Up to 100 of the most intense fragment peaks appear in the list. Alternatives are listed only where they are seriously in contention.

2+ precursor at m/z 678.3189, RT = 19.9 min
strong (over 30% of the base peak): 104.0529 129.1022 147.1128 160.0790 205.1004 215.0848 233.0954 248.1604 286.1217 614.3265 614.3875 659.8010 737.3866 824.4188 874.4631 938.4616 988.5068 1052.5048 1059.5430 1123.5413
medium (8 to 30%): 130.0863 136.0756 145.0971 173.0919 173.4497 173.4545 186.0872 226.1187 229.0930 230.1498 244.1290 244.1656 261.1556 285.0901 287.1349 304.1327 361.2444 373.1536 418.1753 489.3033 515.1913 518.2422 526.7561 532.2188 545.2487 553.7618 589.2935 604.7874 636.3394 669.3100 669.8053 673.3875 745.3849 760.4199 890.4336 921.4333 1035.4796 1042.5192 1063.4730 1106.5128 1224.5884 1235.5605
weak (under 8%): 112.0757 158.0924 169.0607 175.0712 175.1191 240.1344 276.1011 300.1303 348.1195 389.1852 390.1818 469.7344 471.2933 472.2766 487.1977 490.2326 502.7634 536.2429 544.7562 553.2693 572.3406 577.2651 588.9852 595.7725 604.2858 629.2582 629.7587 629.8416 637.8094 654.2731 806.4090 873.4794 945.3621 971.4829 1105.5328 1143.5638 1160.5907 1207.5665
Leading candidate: MTANNSTM[+15.9949]QITK
Confidence in the match: firm
Chemical formula: C53H94N16O21S2
Calculated monoisotopic mass: 1354.6221 Da
Mass error: +0.9 ppm
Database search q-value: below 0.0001
Peak assignments: 104.0529 immonium M; 129.1022 y1-H2O; 130.0863 y1-NH3; 145.0971 internal TA-CO; 147.1128 y1; 158.0924 internal AN-CO; 173.0919 internal TA; 186.0872 internal AN; 205.1004 a2; 215.0848 b2-H2O; 229.0930 internal NN; 230.1498 y2-H2O; 233.0954 b2; 248.1604 y2; 276.1011 internal M[+15.9949]Q; 286.1217 b3-H2O; 287.1349 internal TAN; 300.1303 internal ANN; 304.1327 b3; 361.2444 y3; 389.1852 internal M[+15.9949]QI; 390.1818 a4; 418.1753 b4; 469.7344 y8(2+); 471.2933 y4-H2O; 472.2766 y4-NH3; 489.3033 y4; 490.2326 internal TM[+15.9949]QI; 515.1913 b5-NH3; 518.2422 y9-NH3(2+); 526.7561 y9(2+); 532.2188 b5; 553.2693 y10-H2O(2+); 553.7618 y10-NH3(2+); 572.3406 y5-CH4SO; 604.2858 y11-NH3(2+); 604.7874 y11-NH3(2+) M+1; 636.3394 y5; 669.3100 p-H2O(2+); 669.8053 p-NH3(2+); 673.3875 y6-CH4SO; 737.3866 y6; 760.4199 y7-CH4SO; 806.4090 y7-H2O; 824.4188 y7; 874.4631 y8-CH4SO; 921.4333 y8-NH3; 938.4616 y8; 988.5068 y9-CH4SO; 1035.4796 y9-NH3; 1052.5048 y9; 1059.5430 y10-CH4SO; 1105.5328 y10-H2O; 1106.5128 y10-NH3; 1123.5413 y10; 1160.5907 y11-CH4SO; 1207.5665 y11-NH3; 1224.5884 y11

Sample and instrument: Species listed for the study: Sulfurospirillum multivorans and Sulfurospirillum cavolei NBRC 109482. Sample conditions: material: cells; extract: crude extract, short SDS gel cleanup. Enzyme used for proteolysis: trypsin. These are HCD spectra acquired on Orbitrap Fusion.